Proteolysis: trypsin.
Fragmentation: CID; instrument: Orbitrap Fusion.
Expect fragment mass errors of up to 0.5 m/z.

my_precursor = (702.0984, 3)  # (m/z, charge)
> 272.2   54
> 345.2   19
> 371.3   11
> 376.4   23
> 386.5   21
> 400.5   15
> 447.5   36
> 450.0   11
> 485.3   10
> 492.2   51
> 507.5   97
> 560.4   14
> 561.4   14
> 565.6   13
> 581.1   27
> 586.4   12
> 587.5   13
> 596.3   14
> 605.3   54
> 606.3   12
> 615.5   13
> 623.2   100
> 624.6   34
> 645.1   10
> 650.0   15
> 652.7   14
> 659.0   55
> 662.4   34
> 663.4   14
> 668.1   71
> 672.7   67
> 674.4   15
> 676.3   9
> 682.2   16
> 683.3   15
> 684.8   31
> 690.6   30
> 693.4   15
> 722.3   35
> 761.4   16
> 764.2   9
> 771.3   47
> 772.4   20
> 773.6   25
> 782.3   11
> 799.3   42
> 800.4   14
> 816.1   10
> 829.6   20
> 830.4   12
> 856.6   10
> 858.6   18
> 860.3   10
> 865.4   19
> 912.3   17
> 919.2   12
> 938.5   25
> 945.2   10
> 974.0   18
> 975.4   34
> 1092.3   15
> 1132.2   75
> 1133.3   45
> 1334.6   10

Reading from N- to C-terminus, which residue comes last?
Lysine, written K.

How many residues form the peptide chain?
Number of residues: 13.

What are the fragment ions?
376.4 -> y1, 447.5 -> y2, 492.2 -> b5(2+), 561.4 -> y3, 565.6 -> b6(2+), 587.5 -> b1, 623.2 -> b7(2+), 662.4 -> y4, 663.4 -> y4 iso1, 672.7 -> b8(2+), 722.3 -> b9(2+), 761.4 -> y5, 829.6 -> b11(2+), 865.4 -> b12(2+), 975.4 -> y7

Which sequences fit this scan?
#1 [+229.1629]-K[+229.1629]IPNAFDVVTNAK[+229.1629] - 99%

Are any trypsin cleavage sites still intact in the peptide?
1, C-terminal to K1.

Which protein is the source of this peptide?
Mitogen-activated protein kinase 7 (MAPK7, Q13164), residues 85 to 97.